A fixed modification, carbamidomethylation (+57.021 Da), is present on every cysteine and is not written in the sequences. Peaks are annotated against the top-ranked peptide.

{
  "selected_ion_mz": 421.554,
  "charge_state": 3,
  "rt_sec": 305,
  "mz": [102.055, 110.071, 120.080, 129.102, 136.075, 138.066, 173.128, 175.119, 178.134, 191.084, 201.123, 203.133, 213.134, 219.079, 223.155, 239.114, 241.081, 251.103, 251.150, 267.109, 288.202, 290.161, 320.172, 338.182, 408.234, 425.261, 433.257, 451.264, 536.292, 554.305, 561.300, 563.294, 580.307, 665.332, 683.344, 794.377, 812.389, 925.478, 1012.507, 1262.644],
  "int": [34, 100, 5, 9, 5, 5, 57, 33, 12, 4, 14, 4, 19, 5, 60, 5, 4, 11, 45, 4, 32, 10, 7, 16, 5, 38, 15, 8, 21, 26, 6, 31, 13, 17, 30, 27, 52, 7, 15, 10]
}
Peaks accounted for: immonium E 102.055, immonium H 110.071, internal-IS-CO 173.128, y1 175.119, internal-IS 201.123, y3^2+ 213.134, a2 223.155, internal-EH-CO 239.114, b2 251.150, internal-EH 267.109, y2 288.202, b3-H2O 320.172, b3 338.182, y3-NH3 408.234, y3 425.261, b4-H2O 433.257, b4 451.264, y4-H2O 536.292, y4 554.305, y9^2+ 563.294, b5 580.307, y5-H2O 665.332, y5 683.344, y6-H2O 794.377, y6 812.389, y7 925.478, y8 1012.507, parent 1262.644
Putative peptide: HISIEEEHLR - 0.99
Modified residues: none; Monoisotopic mass: 1261.6415 Da; Share of listed intensity explained: 90%; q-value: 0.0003; Measured neutral mass: 1261.640 Da; Order taken from the database: none

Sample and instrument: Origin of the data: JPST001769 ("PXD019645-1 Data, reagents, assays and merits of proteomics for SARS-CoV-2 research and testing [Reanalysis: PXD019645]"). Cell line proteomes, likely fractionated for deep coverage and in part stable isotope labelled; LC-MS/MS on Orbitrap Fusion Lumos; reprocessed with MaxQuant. Enzymatic digestion was performed using trypsin. What were the spectra measured on? Orbitrap Fusion Lumos.